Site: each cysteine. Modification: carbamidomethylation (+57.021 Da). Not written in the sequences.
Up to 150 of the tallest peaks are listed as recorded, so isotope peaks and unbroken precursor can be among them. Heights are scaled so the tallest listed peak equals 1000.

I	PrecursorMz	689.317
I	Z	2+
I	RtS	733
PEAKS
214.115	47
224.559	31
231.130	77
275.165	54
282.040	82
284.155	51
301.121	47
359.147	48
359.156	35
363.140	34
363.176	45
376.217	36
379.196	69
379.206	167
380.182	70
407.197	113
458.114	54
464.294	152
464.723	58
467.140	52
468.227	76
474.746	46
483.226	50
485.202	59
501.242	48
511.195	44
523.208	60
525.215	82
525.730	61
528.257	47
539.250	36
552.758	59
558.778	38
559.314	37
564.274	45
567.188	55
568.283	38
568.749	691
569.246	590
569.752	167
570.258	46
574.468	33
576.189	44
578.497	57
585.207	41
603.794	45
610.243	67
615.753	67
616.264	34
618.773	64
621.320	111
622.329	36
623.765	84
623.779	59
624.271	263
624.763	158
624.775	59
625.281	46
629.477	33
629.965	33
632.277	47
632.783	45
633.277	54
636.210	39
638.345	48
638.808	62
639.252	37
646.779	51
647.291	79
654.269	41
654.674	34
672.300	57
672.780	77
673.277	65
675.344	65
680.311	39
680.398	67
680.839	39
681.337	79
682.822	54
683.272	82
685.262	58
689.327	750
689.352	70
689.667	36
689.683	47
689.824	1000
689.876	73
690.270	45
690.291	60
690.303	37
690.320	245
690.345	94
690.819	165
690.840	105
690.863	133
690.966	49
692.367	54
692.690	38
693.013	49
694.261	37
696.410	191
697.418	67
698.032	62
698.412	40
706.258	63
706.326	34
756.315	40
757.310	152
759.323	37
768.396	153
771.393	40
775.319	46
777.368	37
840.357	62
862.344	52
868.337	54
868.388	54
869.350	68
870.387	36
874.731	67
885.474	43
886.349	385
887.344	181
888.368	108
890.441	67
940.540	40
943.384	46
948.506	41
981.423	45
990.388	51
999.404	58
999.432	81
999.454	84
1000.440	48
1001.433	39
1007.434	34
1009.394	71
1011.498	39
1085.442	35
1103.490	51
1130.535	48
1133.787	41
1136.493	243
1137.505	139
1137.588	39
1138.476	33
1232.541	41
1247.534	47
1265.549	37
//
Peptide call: IQHLEFSCSEK
How sure: 99%
PTMs: only the fixed ones; Molecular formula: C59H92N16O20S; Matched intensity: 28%; Residues whose order the peaks leave open: I1-Q2, C8-E10
Marked peaks: 523.21: y4, 610.24: y5, 757.31: y6, 886.35: y7, 999.43: y8, 1136.49: y9, 568.75: y9++, 379.21: b3, 768.40: b6, 616.26: b10++, 868.34: y7-H2O, 981.42: y8-H2O, 623.78: y10-H2O++, 624.27: y10-NH3++, 680.31: prec-H2O++, 569.25: y9++ isotope, 569.75: y9++ 2nd isotope, 570.26: y9++ 3rd isotope, 624.78: y10-NH3++ isotope, 625.28: y10-NH3++ 2nd isotope, 1000.44: y8 isotope, 1137.51: y9 isotope

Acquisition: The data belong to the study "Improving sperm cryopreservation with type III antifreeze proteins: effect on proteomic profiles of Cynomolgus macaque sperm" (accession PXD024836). Sample details: organism: Macaca fascicularis; material: sperm. Cleavage enzyme: trypsin. What were the spectra measured on? timsTOF Pro.